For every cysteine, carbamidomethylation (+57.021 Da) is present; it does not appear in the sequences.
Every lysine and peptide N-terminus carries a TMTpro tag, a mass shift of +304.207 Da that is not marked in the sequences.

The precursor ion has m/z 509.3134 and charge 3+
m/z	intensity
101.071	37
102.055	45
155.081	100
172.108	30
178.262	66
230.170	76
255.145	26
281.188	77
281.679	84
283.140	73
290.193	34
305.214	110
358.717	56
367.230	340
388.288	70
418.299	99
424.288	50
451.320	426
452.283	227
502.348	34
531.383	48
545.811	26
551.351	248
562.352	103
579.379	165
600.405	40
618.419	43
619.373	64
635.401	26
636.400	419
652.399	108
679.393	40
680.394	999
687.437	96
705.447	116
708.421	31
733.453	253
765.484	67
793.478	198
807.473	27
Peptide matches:
#1 FVEIPGQK - confident
Modifications: only the fixed ones
Theoretical neutral mass: 1524.9161 Da
Mass error: +1.5 ppm
Protein match: Lupus La protein homolog (Ssb, P32067)
Observed mass: 1524.918 Da
Assignments:
101.071	37	imm. Q
102.055	45	imm. E
155.081	100	int. PG
172.108	30	?
178.262	66	?
230.170	76	?
255.145	26	?
281.188	77	?
281.679	84	y2-NH3++
283.140	73	int. PGQ
290.193	34	y2++
305.214	110	cleaved tag
358.717	56	y4-NH3++
367.230	340	y4++
388.288	70	?
418.299	99	?
424.288	50	a1
451.320	426	y1
452.283	227	b1
502.348	34	?
531.383	48	?
545.811	26	?
551.351	248	b2
562.352	103	y2-NH3
579.379	165	y2
600.405	40	?
618.419	43	?
619.373	64	y3-NH3
635.401	26	?
636.400	419	y3
652.399	108	a3
679.393	40	?
680.394	999	b3
687.437	96	?
705.447	116	?
708.421	31	?
733.453	253	y4
765.484	67	a4
793.478	198	b4
807.473	27	?

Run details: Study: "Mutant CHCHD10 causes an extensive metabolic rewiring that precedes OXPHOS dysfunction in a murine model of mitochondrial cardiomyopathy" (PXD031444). The sample was sourced from Mus musculus. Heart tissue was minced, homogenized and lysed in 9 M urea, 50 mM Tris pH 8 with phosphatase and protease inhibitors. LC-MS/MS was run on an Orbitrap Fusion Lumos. Sample details: material: heart. Protease used: trypsin. The measurements used Orbitrap Fusion Lumos as the mass spectrometer and HCD for fragmentation.